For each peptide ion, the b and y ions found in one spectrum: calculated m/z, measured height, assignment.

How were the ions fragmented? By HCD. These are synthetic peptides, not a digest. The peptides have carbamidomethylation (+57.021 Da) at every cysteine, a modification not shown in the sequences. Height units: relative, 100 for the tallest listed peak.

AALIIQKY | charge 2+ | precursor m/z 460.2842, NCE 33
143.081 37 b(2)
182.081 10 y(1)
256.166 69 b(3)
276.163 1 y(4)++
310.176 100 y(2)
332.705 2 y(5)++
369.250 12 b(4)
389.247 1 y(6)++
438.235 25 y(3)
482.334 1 b(5)
551.319 48 y(4)
664.403 25 y(5)
777.487 9 y(6)
848.524 2 y(7)

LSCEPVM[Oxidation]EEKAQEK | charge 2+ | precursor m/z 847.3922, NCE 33
147.113 10 y(1)
201.123 15 b(2)
276.155 14 y(2)
361.154 21 b(3)
404.214 8 y(3)
475.251 23 y(4)
490.197 19 b(4)
504.737 5 y(8)++
554.271 4 y(9)++
602.798 79 y(10)++
667.319 5 y(11)++
732.389 11 y(6)
747.334 27 y(12)++
790.850 29 y(13)++
861.431 15 y(7)
1008.467 27 y(8)
1107.535 5 y(9)
1204.588 100 y(10)
1290.570 4 b(11)
1333.630 12 y(11)
1418.629 5 b(12)

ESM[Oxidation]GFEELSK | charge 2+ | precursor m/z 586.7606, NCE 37
147.113 40 y(1)
217.082 5 b(2)
234.145 100 y(2)
347.229 49 y(3)
364.117 2 b(3)
476.271 35 y(4)
478.723 2 y(8)++
605.314 55 y(5)
752.383 23 y(6)
809.404 73 y(7)
956.439 4 y(8)